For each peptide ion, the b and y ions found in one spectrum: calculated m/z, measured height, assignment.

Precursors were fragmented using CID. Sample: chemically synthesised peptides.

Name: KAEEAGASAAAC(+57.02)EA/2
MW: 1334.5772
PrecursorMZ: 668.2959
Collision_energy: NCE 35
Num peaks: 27
219.098 4 y2
329.182 4 b3
372.680 1 b8(2+)
379.128 35 y3
443.717 5 b10(2+)
450.165 23 y4
458.225 12 b4
479.235 7 b11(2+)
521.202 24 y5
529.262 31 b5
559.251 21 b12(2+)
586.283 10 b6
592.240 18 y6
623.772 100 b13(2+)
657.320 29 b7
679.272 20 y7
744.352 27 b8
750.309 5 y8
807.330 20 y9
815.389 49 b9
878.367 15 y10
886.427 64 b10
957.464 88 b11
1007.410 7 y11
1117.494 45 b12
1136.452 2 y12
1207.490 2 y13

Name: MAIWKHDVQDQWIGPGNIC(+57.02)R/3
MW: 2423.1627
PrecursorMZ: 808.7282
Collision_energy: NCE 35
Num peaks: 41
316.169 3 b3
335.150 2 y2
358.679 3 y6(2+)
387.190 2 y7(2+)
443.732 2 y8(2+)
448.234 1 y3
502.248 3 b4
536.771 2 y9(2+)
555.282 1 b9(2+)
562.277 3 y4
600.801 3 y10(2+)
612.795 20 b10(2+)
619.298 3 y5
630.343 3 b5
676.824 6 b11(2+)
716.351 37 y6
722.344 3 y12(2+)
767.402 4 b6
769.864 43 b12(2+)
773.372 100 y7
826.406 43 b13(2+)
854.917 24 b14(2+)
882.429 3 b7
886.456 34 y8
897.921 9 y15(2+)
903.443 1 b15(2+)
931.954 2 b16(2+)
961.968 3 y16(2+)
981.497 5 b8
988.975 1 b17(2+)
1045.517 5 b18(2+)
1055.008 8 y17(2+)
1072.536 16 y9
1109.556 3 b9
1111.550 4 y18(2+)
1125.533 5 b19(2+)
1200.594 7 y10
1224.583 5 b10
1315.621 1 y11
1352.642 2 b11
1538.721 1 b12

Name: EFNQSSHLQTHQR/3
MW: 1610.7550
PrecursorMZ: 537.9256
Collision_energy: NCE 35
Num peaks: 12
303.178 7 y2
391.717 7 y6(2+)
440.236 21 y3
460.246 17 y7(2+)
472.217 3 b8(2+)
503.762 52 y8(2+)
519.220 7 b4
541.284 10 y4
547.279 100 y9(2+)
611.308 24 y10(2+)
668.329 79 y11(2+)
669.343 10 y5

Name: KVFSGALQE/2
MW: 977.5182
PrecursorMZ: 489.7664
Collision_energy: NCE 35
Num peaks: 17
148.060 19 y1
228.171 6 b2
260.150 3 b5(2+)
276.119 31 y2
352.211 10 b7(2+)
375.239 40 b3
389.203 26 y3
416.240 40 b8(2+)
460.240 7 y4
462.271 16 b4
517.262 11 y5
519.293 6 b5
590.330 41 b6
604.294 42 y6
703.414 78 b7
751.362 12 y7
831.472 100 b8

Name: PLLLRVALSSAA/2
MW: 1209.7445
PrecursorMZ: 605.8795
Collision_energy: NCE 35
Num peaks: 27
211.144 8 b2
248.124 6 y3
324.228 9 b3
335.156 23 y4
346.745 4 b6(2+)
382.263 5 b7(2+)
437.312 5 b4
438.805 17 b8(2+)
444.269 4 y9(2+)
448.240 31 y5
482.321 17 b9(2+)
500.811 3 y10(2+)
519.277 4 y6
525.837 36 b10(2+)
557.353 1 y11(2+)
561.356 71 b11(2+)
593.413 10 b5
618.346 3 y7
692.482 14 b6
763.519 68 b7
774.447 12 y8
876.603 100 b8
887.531 13 y9
963.635 29 b9
1000.615 22 y10
1050.667 12 b10
1113.699 1 y11

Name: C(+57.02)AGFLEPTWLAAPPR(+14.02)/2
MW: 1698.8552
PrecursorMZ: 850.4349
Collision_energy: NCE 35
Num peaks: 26
289.096 5 b3
383.240 37 y3
436.165 7 b4
454.277 9 y4
511.793 1 y9(2+)
525.314 9 y5
549.249 9 b5
632.856 3 y11(2+)
638.398 10 y6
678.292 31 b6
706.390 2 y12(2+)
734.901 2 y13(2+)
775.344 2 b7
824.478 5 y7
876.392 1 b8
925.525 1 y8
1022.578 100 y9
1062.471 7 b9
1151.621 41 y10
1175.555 7 b10
1246.593 11 b11
1264.705 26 y11
1317.630 52 b12
1411.773 2 y12
1468.795 4 y13
1511.735 1 b14

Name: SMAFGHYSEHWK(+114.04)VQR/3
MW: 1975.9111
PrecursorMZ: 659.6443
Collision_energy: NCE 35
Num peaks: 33
219.080 12 b2
290.117 14 b3
303.178 7 y2
397.668 2 b7(2+)
402.246 14 y3
415.735 12 y5(2+)
437.185 5 b4
441.184 7 b8(2+)
484.265 14 y6(2+)
494.207 5 b5
548.786 3 y7(2+)
574.235 27 b10(2+)
592.302 17 y8(2+)
631.266 39 b6
644.384 34 y4
667.275 3 b11(2+)
673.834 29 y9(2+)
742.363 27 y10(2+)
770.874 81 y11(2+)
788.344 15 b12(2+)
794.329 7 b7
830.463 27 y5
837.878 10 b13(2+)
844.408 100 y12(2+)
879.927 92 y13(2+)
901.907 8 b14(2+)
945.447 5 y14(2+)
967.522 5 y6
1010.404 5 b9
1096.565 2 y7
1147.463 5 b10
1183.597 5 y8
1346.660 2 y9

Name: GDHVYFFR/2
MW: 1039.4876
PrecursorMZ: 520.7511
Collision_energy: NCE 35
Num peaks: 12
175.119 2 y1
310.115 35 b3
322.187 5 y2
409.183 30 b4
434.727 100 y6(2+)
469.256 18 y3
492.240 11 y7(2+)
572.246 9 b5
632.319 96 y4
719.315 5 b6
731.388 42 y5
866.383 4 b7

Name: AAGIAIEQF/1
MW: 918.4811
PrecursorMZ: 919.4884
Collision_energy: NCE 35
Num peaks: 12
294.145 4 y2
313.187 6 b4
384.224 20 b5
423.187 6 y3
497.308 48 b6
536.271 14 y4
607.309 19 y5
626.351 59 b7
720.393 5 y6
754.409 100 b8
777.414 32 y7
848.451 1 y8

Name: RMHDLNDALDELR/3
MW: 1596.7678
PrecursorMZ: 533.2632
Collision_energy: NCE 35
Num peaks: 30
175.119 7 y1
213.108 1 b3(2+)
266.640 2 y4(2+)
270.621 15 b4(2+)
288.203 36 y2
323.182 3 y5(2+)
327.163 16 b5(2+)
358.701 3 y6(2+)
384.185 23 b6(2+)
416.214 5 y7(2+)
417.246 23 y3
425.208 8 b3
441.698 97 b7(2+)
473.235 7 y8(2+)
477.217 100 b8(2+)
532.273 2 y4
540.235 15 b4
587.291 2 y10(2+)
591.272 17 b10(2+)
645.357 57 y5
653.319 8 b5
655.793 19 b11(2+)
712.335 3 b12(2+)
716.394 23 y6
721.341 3 y12(2+)
767.362 3 b6
831.421 16 y7
882.389 3 b7
945.464 12 y8
953.426 5 b8

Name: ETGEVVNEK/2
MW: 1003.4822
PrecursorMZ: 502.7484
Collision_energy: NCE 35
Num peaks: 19
147.113 9 y1
231.098 3 b2
245.137 3 y4(2+)
276.155 11 y2
294.671 3 y5(2+)
359.193 3 y6(2+)
387.703 18 y7(2+)
390.198 72 y3
417.162 8 b4
438.227 22 y8(2+)
489.267 100 y4
516.230 12 b5
588.335 80 y5
615.298 20 b6
717.378 3 y6
729.341 11 b7
774.399 16 y7
858.384 16 b8
875.447 8 y8

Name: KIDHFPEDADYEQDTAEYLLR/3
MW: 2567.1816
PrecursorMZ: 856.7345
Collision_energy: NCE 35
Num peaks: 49
288.203 8 y2
347.200 2 y5(2+)
357.213 4 b3
382.719 3 y6(2+)
401.287 18 y3
434.222 3 b7(2+)
491.735 12 b8(2+)
494.272 13 b4
527.254 8 b9(2+)
554.785 8 y9(2+)
564.350 47 y4
584.767 41 b10(2+)
619.307 5 y10(2+)
641.341 56 b5
666.299 46 b11(2+)
693.393 58 y5
700.838 11 y11(2+)
730.820 92 b12(2+)
738.393 1 b6
758.352 5 y12(2+)
764.430 56 y6
793.870 6 y13(2+)
794.849 100 b13(2+)
865.478 54 y7
867.436 11 b7
902.887 43 b15(2+)
915.905 2 y15(2+)
938.405 47 b16(2+)
964.431 62 y16(2+)
980.505 80 y8
982.463 29 b8
1002.927 56 b17(2+)
1037.966 23 y17(2+)
1053.500 11 b9
1084.458 28 b18(2+)
1106.495 9 y18(2+)
1108.563 57 y9
1141.000 39 b19(2+)
1164.009 6 y19(2+)
1168.527 25 b10
1197.542 35 b20(2+)
1220.551 12 y20(2+)
1237.606 28 y10
1331.590 12 b11
1400.669 12 y11
1460.633 14 b12
1515.696 4 y12
1586.733 3 y13
1588.691 2 b13

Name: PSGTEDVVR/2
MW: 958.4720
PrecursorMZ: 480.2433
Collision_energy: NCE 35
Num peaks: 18
175.119 7 y1
185.092 21 b2
242.114 4 b3
274.187 6 y2
343.161 7 b4
359.690 2 y6(2+)
373.256 28 y3
388.201 3 y7(2+)
431.717 3 y8(2+)
472.204 55 b5
488.283 15 y4
587.231 18 b6
617.325 25 y5
686.299 3 b7
718.373 14 y6
775.394 100 y7
785.368 5 b8
862.427 76 y8